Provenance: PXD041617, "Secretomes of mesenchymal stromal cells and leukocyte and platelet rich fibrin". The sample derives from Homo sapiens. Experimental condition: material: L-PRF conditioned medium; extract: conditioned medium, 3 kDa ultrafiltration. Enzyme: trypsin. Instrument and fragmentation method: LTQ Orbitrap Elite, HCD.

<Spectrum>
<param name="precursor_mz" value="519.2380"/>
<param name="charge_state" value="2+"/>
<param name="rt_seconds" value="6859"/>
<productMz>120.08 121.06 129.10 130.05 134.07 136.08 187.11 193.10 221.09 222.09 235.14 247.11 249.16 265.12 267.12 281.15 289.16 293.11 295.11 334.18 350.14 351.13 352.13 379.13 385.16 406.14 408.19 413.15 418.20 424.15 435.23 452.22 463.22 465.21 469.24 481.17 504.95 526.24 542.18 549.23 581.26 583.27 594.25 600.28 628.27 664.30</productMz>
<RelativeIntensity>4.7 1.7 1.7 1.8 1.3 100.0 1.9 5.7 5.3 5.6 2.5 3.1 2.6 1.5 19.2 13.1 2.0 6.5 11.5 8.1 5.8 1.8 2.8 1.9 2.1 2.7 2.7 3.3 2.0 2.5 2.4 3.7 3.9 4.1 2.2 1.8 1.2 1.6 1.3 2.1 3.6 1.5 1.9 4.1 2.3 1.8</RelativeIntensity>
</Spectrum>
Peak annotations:
- Y immonium, 136.08
- GY-CO internal, 193.10
- GY internal, 221.09
- YE-CO internal, 265.12
- a2, 267.12
- y2, 281.15
- YE internal, 293.11
- b2, 295.11
- YLG internal, 334.18
- GYE internal, 350.14
- b3, 408.19
- LGYE internal, 463.22
- b4, 465.21
- a5, 600.28
- b5, 628.27
Rank 1: MYLGYEYV
Match probability: 95%
Precursor mass error: +3.7 ppm
Explained intensity: 73%
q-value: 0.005
From protein: Serotransferrin (TF, P02787)
Residues: 332-339
Species: Homo sapiens
Residues whose order the peaks leave open: M1-Y2, Y7-V8